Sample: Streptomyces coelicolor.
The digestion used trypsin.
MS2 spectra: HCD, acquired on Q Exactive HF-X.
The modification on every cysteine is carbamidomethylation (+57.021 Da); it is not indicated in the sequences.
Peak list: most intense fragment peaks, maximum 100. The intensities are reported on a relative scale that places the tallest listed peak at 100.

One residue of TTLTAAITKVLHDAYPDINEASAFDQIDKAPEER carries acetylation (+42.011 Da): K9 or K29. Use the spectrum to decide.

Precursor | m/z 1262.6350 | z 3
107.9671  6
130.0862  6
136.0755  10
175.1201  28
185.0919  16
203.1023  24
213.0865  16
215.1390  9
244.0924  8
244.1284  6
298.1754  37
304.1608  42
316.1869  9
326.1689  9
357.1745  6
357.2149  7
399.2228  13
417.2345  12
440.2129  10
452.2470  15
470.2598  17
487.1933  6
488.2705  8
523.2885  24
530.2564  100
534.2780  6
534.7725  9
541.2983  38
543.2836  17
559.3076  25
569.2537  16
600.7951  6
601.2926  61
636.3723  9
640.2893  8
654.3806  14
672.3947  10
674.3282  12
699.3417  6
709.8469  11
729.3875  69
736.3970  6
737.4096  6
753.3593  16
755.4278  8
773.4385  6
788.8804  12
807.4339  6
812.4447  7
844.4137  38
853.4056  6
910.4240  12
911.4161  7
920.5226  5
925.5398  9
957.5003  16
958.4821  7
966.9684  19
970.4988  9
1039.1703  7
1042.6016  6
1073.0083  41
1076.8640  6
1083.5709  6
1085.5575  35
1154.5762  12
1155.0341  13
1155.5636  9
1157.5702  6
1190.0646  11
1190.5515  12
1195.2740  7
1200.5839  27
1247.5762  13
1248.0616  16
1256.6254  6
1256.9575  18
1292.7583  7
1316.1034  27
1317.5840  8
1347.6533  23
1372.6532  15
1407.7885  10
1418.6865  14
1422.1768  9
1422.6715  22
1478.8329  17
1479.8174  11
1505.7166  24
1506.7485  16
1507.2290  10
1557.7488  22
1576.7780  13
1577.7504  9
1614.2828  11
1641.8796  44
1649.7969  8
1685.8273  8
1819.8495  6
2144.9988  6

The modification is placed on K9, which gives TTLTAAITK(+42.01)VLHDAYPDINEASAFDQIDKAPEER. Checked against y6+ at 729.3875, y19++ at 1073.0083 and b15+ at 1641.8796: K9 fits, no fit for K29.

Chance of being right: 0.99
Matched peaks: 530.2564 (y4+); 729.3875 (y6+); 601.2926 (y5+); 1641.8796 (b15+); 304.1608 (y2+); 1073.0083 (y19++); 541.2983 (b6-H2O+); 844.4137 (y7+); 298.1754 (b3-H2O+); 1085.5575 (y9+); 175.1201 (y1+); 1200.5839 (y10+); 1316.1034 (y23++); 559.3076 (b6+); 1505.7166 (y13+); 203.1023 (b2+); 1347.6533 (y11+); 1422.6715 (y25++ isotope); 1557.7488 (y27++); 966.9684 (y17++); 1256.9575 (p-NH3+++); 1478.8329 (b14+); 470.2598 (b5-H2O+); 543.2836 (y9++); 213.0865 (internal PD); 753.3593 (y13++); 185.0919 (b2-H2O+); 957.5003 (y8+); 569.2537 (internal PDINE); 1372.6532 (y24++); 1418.6865 (y12+); 654.3806 (b7-H2O+); 399.2228 (b4-H2O+); 1247.5762 (y22++); 417.2345 (b4+); 674.3282 (y11++); 788.8804 (y14++); 910.4240 (y16++); 709.8469 (y12++); 1190.0646 (y21++); 1614.2828 (y28++); 136.0755 (imm. Y); 672.3947 (b7+); 1407.7885 (b13+); 440.2129 (internal PDIN); 1507.2290 (y26++); 215.1390 (internal TL); 925.5398 (b9-H2O+); 1422.1768 (y25++); 326.1689 (internal PDI); 534.7725 (y9-NH3++); 316.1869 (b3+); 1649.7969 (y29++); 244.0924 (internal NE); 640.2893 (internal PDINEA); 755.4278 (b8-H2O+); 488.2705 (b5+); 1292.7583 (b12+); 812.4447 (b15-H2O++); 1195.2740 (y32+++); 357.2149 (internal IDK); 600.7951 (y10++); 2144.9988 (y19+); 357.1745 (internal INE); 1819.8495 (y16+); 1042.6016 (b10+); 487.1933 (internal HDAY); 773.4385 (b8+); 534.2780 (y9-H2O++); 853.4056 (y15++); 244.1284 (internal DK); 1157.5702 (y31+++); 1256.6254 (p-H2O+++)